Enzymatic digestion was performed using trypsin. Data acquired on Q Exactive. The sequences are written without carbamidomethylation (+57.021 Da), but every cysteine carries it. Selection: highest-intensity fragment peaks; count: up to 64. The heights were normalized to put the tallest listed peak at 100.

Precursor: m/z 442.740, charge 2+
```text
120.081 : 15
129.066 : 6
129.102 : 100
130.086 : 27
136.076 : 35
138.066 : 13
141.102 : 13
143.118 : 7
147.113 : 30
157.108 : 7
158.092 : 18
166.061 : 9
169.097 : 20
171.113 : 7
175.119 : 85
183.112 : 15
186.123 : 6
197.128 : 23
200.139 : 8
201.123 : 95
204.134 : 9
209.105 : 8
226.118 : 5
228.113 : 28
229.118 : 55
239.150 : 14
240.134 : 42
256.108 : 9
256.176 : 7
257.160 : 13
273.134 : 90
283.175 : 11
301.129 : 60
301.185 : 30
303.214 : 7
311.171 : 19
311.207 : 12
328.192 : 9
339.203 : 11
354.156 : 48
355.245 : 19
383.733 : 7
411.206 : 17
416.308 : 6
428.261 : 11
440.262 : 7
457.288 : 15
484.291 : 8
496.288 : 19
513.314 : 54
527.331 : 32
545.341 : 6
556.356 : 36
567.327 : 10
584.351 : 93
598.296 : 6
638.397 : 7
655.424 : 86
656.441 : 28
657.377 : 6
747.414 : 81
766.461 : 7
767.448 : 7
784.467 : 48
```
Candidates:
1) HYNVPVR	very likely
Mods: none
Molecular formula: C40H61N13O10
Calculated mass: 883.4664 Da
Intensity explained: 32%
Cleavages seen: 3 of 6
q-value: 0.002
Measured neutral mass: 883.465 Da
Order not fixed by the main ion series: N3-V6
Identified fragments: imm Y (136.076); y1-H2O+ (157.108); y1-NH3+ (158.092); y1+ (175.119); y2-H2O+ (256.176); y2-NH3+ (257.160); a2+ (273.134); b2+ (301.129); internal NVP (311.171); y5-NH3+ (567.327); y5+ (584.351); y6+ (747.414)
Further peaks fit a co-eluting peptide: VEVVRPGK, 2+, precursor 442.27. Ions: y1+ (147.113); y2+ (204.134); b2+ (229.118); y3+ (301.185); y4+ (457.288); y5+ (556.356); y6+ (655.424); y7+ (784.467)